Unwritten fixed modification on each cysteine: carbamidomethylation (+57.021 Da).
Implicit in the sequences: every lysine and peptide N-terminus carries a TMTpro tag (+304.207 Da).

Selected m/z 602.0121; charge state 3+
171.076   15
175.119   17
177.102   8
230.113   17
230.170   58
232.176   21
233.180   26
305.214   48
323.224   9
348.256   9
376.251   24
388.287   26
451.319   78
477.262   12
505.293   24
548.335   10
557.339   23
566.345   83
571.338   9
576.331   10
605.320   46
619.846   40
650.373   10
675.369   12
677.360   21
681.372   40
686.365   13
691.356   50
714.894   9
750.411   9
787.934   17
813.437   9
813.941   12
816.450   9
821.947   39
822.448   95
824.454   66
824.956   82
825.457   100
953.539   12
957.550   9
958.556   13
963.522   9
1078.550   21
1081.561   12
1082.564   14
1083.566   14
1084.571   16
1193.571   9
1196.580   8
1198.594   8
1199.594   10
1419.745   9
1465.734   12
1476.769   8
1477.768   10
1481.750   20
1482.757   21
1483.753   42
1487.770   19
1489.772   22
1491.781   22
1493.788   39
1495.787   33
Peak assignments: 451.32 [y1+] | 566.35 [y2+] | 681.37 [y3+] | 557.34 [y4++] | 650.37 [y6++] | 714.89 [y7++] | 376.25 [b1+] | 505.29 [b2+] | 576.33 [b3+] | 691.36 [b4+] | 619.85 [b6++] | 677.36 [b7++] | 348.26 [a1+] | 548.34 [a3+] | 305.21 [intact tag]
Plausible peptides:
#1 AEADKN[+0.9840]DK (0.99)
Mods: deamidation on N6 | Chemical formula: C59[13C]21H133N13[15N]6O26 | Calculated monoisotopic mass: 1803.0196 Da | Matched intensity: 30% | Measured neutral mass: 1803.014 Da | Residues the ladder does not order: none

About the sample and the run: Species sampled: Homo sapiens. The digesting enzyme was trypsin. The fragmentation method was HCD, and the measurements were made on Orbitrap Exploris 480.